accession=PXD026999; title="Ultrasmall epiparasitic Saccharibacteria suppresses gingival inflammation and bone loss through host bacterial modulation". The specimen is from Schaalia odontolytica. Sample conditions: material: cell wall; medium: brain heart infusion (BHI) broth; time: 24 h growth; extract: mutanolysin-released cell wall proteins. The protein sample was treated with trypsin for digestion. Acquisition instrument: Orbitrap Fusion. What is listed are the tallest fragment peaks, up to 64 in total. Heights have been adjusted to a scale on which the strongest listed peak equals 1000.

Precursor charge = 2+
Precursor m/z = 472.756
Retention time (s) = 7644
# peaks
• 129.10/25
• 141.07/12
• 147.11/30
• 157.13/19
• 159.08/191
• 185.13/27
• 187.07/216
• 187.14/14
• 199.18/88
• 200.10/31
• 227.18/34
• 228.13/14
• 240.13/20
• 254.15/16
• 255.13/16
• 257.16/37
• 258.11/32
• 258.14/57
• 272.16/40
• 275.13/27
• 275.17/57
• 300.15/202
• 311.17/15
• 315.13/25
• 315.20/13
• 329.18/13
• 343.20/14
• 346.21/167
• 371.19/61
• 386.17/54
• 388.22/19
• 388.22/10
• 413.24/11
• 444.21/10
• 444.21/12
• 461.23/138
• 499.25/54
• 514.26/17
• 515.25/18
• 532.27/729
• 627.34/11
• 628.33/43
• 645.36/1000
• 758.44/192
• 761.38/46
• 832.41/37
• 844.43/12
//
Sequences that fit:
1. DAIIADAQK [very strong, 99%]
Monoisotopic mass: 943.4975 Da
Bonds covered: 7 of 8
Neutral mass: 943.497 Da
Order not shown by the fragments: D1-A2
What each peak is: 129.10 y1-H2O; 147.11 y1; 157.13 int AI-CO; 159.08 a2; 185.13 int AI; 187.07 b2; 199.18 int II-CO; 200.10 int AQ; 227.18 int II; 257.16 y2-H2O; 258.11 int ADA; 258.14 y2-NH3; 272.16 a3; 275.17 y2; 300.15 b3; 315.13 int DAQ; 329.18 y3-NH3; 346.21 y3; 371.19 int IADA; 386.17 int ADAQ; 413.24 b4; 444.21 y4-NH3; 461.23 y4; 514.26 y5-H2O; 515.25 y5-NH3; 532.27 y5; 627.34 y6-H2O; 628.33 y6-NH3; 645.36 y6; 758.44 y7